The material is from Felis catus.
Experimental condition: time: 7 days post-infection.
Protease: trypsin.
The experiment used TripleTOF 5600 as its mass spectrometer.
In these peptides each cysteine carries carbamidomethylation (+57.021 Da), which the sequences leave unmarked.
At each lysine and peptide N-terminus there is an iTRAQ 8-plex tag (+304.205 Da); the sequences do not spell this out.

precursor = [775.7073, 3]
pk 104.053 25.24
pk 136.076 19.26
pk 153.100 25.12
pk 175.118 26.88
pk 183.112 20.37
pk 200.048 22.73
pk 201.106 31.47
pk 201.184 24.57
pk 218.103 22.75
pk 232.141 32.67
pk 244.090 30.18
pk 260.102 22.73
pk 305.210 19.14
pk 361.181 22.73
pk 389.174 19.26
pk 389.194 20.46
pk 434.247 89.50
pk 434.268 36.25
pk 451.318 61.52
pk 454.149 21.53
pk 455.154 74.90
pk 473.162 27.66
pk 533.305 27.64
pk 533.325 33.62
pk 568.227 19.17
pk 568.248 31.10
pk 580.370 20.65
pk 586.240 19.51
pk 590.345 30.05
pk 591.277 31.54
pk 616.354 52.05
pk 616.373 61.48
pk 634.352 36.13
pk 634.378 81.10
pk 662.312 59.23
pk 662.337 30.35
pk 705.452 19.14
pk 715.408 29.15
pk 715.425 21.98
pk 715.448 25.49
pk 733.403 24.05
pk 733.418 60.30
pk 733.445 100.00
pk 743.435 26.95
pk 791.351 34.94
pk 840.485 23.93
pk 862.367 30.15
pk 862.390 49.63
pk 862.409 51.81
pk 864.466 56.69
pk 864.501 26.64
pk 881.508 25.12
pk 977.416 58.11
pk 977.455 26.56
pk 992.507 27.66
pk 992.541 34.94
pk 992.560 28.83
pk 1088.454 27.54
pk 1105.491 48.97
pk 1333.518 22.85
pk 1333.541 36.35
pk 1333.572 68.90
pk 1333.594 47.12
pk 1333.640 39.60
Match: EVTVMQPMQDAEATEEGR
Assignment confidence: secure
Other candidates: none in contention
Modifications: only the fixed ones
Theoretical neutral mass: 2324.0931 Da
Mass error: +3.0 ppm
From protein: Non-specific serine/threonine protein kinase (TMEM132A, A0ABI7ZWD4)
Organism: Felis catus
Order not shown by the fragments: P7-M8, T14-E15
Marked peaks: 104.053 [imm M], 175.118 [y1], 232.141 [y2], 361.181 [y3], 434.247 [b1], 533.325 [b2], 591.277 [y5], 616.354 [b3-H2O], 634.378 [b3], 662.312 [y6], 715.425 [b4-H2O], 733.445 [b4], 791.351 [y7], 862.390 [y8], 864.466 [b5], 977.416 [y9], 992.541 [b6], 1088.454 [y10-NH3], 1105.491 [y10], 1333.572 [y12]